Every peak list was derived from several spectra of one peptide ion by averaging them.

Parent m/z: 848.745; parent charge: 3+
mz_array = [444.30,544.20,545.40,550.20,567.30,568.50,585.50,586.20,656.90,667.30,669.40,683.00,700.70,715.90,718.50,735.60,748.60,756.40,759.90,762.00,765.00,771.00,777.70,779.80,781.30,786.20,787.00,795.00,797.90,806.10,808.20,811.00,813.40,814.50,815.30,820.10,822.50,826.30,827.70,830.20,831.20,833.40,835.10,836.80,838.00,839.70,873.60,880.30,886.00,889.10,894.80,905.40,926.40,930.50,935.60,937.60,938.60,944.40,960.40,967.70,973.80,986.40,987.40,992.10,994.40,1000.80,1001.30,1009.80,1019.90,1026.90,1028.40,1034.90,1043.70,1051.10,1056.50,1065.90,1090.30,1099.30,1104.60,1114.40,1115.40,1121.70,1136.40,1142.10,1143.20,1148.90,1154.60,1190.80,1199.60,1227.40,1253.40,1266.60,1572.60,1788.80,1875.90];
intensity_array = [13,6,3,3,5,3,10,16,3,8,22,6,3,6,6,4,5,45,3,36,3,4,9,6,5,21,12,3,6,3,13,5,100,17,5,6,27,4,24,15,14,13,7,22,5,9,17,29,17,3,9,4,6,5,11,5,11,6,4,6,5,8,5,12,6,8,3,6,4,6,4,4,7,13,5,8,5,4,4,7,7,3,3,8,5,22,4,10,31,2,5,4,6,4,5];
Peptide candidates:
1) DADLELESLQSEIESESPQPVTK - high, 99%
Modified residues: none; Elemental formula: C107H174N26O45; Calculated mass: 2543.2126 Da; Share of listed intensity explained: 35%; Backbone bonds with an ion: 12 of 22; Source protein: Uncharacterized ABC transporter ATP-binding protein C825.01 (SPCC825.01, Q9USH9); Location: 11-33; Taxon: Schizosaccharomyces pombe
Fragment matches:
444.30	y4
544.20	b5
669.40	y6
715.90	y13++
756.40	y7
779.80	y14++
830.20	b15++
836.80	y15++
880.30	y16++
886.00	b16-H2O++
894.80	b16++
935.60	y17-H2O++
938.60	b17++
944.40	y17++
986.40	b9
987.40	b9 isotope
992.10	y18-H2O++
1051.10	b19++
1148.90	b21++
1190.80	b22-H2O++
1199.60	b22++
1788.80	b16
1875.90	b17

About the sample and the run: Organism: Schizosaccharomyces pombe. Fragmentation was done with CID. Fragment m/z values are accurate only to about 0.5.